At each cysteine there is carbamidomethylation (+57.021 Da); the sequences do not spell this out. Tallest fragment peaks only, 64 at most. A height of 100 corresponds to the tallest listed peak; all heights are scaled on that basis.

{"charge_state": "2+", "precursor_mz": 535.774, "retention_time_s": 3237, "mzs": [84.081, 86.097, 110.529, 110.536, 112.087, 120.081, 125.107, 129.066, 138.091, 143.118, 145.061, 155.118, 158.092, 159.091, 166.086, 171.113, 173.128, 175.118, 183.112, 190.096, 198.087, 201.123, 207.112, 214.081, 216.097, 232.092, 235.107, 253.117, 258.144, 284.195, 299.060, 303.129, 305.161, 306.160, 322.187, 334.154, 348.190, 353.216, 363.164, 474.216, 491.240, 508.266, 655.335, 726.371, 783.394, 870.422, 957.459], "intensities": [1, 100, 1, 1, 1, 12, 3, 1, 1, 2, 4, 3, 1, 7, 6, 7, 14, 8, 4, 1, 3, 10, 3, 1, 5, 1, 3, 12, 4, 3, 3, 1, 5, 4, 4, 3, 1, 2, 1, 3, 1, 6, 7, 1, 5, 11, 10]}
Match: LSSGAFWFR [almost certain]
PTMs: none
Calculated mass: 1069.5345 Da
Matched intensity: 79%
Cleavages seen: 8 of 8
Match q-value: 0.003
Measured neutral mass: 1069.533 Da
Specificity: one end was not made by the enzyme
Residues whose order the peaks leave open: none
Assigned peaks: {"y1": 175.118, "y2": 322.187, "y3": 508.266, "y4": 655.335, "y5": 726.371, "y6": 783.394, "y7": 870.422, "y8": 957.459, "b2": 201.123, "y1-NH3": 158.092, "y2-NH3": 305.161, "y3-NH3": 491.240, "b2-H2O": 183.112, "a2": 173.128, "int. GA": 129.066, "int. SG": 145.061, "int. SGA-H2O": 198.087, "int. SSG-H2O": 214.081, "int. SGA": 216.097, "int. SSG": 232.092, "int. SSGA": 303.129, "int. FW-CO": 306.160, "int. FW": 334.154, "int. SGAF": 363.164, "imm L/I": 86.097, "imm R-NH3": 112.087, "imm F": 120.081, "imm W": 159.091}

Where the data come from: Species sampled: Homo sapiens. Experimental condition: material: skin, inner arm (sun-protected). Protein cleavage by trypsin. MS instrument: LTQ Orbitrap Velos.